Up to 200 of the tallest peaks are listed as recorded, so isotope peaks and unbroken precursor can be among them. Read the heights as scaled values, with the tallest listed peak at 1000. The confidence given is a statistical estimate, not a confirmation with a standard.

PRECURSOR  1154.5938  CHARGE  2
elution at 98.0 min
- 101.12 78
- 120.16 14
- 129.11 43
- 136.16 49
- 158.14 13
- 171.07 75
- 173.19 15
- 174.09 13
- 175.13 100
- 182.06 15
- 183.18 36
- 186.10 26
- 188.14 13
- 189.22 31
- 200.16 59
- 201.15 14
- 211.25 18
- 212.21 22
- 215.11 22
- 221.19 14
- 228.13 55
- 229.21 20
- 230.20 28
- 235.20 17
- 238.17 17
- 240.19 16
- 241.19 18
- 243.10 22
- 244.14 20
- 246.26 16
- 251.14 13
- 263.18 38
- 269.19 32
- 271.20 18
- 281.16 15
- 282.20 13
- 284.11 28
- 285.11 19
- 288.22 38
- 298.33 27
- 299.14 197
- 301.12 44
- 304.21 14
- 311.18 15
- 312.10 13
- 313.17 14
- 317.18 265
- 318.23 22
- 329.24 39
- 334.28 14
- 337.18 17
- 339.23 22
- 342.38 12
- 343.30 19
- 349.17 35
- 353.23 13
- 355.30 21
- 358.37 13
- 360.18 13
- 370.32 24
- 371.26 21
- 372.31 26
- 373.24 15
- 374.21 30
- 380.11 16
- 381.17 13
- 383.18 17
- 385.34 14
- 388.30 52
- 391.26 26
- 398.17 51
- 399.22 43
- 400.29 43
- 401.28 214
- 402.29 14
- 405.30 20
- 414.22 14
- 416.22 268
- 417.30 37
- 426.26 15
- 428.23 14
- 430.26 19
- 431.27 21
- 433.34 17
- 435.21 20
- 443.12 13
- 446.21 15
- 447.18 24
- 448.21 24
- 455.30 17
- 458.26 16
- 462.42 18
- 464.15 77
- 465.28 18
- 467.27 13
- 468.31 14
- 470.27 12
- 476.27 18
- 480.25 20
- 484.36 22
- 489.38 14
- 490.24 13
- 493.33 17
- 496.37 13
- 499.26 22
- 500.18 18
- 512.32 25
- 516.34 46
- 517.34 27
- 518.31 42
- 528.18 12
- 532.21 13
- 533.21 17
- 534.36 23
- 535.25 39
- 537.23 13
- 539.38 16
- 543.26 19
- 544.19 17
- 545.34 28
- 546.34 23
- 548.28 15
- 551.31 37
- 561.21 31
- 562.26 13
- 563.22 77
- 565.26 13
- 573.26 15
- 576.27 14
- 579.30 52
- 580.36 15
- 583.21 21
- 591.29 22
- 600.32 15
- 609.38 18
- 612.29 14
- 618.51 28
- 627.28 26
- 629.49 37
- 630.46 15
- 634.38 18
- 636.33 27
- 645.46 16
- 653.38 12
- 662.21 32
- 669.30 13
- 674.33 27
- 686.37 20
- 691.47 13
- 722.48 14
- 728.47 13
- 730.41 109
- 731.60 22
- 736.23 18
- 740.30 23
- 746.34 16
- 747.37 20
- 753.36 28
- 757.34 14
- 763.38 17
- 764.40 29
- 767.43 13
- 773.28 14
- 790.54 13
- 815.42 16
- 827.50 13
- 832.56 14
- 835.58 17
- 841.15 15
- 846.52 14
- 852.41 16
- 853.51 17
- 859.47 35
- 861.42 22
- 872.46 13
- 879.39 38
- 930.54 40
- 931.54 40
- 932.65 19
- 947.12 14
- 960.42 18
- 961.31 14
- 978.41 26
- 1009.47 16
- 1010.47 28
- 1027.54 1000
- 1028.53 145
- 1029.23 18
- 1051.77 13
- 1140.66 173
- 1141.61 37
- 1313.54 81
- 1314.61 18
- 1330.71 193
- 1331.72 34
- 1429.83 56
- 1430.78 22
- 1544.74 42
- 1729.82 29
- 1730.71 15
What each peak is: [(175.13, "y1"), (288.22, "y2"), (401.28, "y3"), (516.34, "y4"), (629.49, "y5"), (730.41, "y6"), (859.47, "y7"), (930.54, "y8"), (1027.54, "y9"), (1140.66, "y10"), (1330.71, "y11"), (1429.83, "y12"), (1729.82, "y15"), (189.22, "b2"), (317.18, "b3"), (416.22, "b4"), (579.30, "b5"), (636.33, "b6"), (764.40, "b7"), (879.39, "b8"), (978.41, "b9"), (499.26, "y4-NH3"), (1010.47, "y9-NH3"), (171.07, "b2-H2O"), (299.14, "b3-H2O"), (398.17, "b4-H2O"), (561.21, "b5-H2O"), (861.42, "b8-H2O"), (388.30, "a4"), (551.31, "a5"), (136.16, "immonium Y"), (402.29, "y3 M+1"), (417.30, "b4 M+1"), (580.36, "b5 M+1"), (630.46, "y5 M+1"), (731.60, "y6 M+1"), (1028.53, "y9 M+1"), (1141.61, "y10 M+1"), (1331.72, "y11 M+1"), (1430.78, "y12 M+1"), (1730.71, "y15 M+1")]
Candidate: STQVYGQDVW[Trp->Kynurenin]LPAETLDLIR, 0.90
Modifications: oxidation to kynurenine on W10
Chemical formula: C103H162N26O34
Explained intensity: 52%
Bond coverage: 18 of 19

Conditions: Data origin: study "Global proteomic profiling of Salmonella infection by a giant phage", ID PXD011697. Sample details: organism: Salmonella enterica serovar Typhimurium; material: cells; medium: M9CA medium with glucose. Digestion protease: trypsin. These spectra were measured on Orbitrap Fusion Lumos. Expect fragment mass errors of up to 0.5 m/z.